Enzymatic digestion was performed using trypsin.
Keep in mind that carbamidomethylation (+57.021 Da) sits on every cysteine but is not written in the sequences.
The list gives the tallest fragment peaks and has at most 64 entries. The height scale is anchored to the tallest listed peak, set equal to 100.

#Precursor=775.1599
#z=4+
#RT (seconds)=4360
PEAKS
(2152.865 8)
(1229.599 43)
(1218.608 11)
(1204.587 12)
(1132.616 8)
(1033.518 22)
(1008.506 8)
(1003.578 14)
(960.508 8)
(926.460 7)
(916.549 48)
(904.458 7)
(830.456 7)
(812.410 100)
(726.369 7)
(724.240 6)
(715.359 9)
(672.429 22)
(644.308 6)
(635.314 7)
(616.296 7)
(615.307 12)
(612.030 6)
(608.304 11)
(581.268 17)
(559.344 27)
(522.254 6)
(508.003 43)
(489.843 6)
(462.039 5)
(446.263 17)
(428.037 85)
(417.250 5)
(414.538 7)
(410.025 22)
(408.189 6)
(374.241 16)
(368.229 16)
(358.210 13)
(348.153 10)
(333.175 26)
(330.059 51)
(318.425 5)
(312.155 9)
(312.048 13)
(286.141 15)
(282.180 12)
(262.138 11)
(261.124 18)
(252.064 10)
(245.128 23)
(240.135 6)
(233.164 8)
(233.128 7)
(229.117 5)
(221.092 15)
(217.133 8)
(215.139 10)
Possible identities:
1. GYLSPYFINKPDTGAVELESPFILLADK	0.90
PTMs: none | Molecular formula: C146H221N31O43 | Monoisotopic mass: 3096.6060 Da | Precursor error: +1.5 ppm | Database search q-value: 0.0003 | Observed mass: 3096.610 Da
What each peak is: 262.138 -> y2 | 333.175 -> y3 | 446.263 -> y4 | 559.344 -> y5 | 672.429 -> y6 | 916.549 -> y8 | 1003.578 -> y9 | 1132.616 -> y10 | 221.092 -> b2 | 1204.587 -> b22-H2O(2+) | 348.153 -> int(SPY) | 358.210 -> int(PFI) | 374.241 -> int(FIL) | 408.189 -> int(PYF) | 635.314 -> int(PYFIN)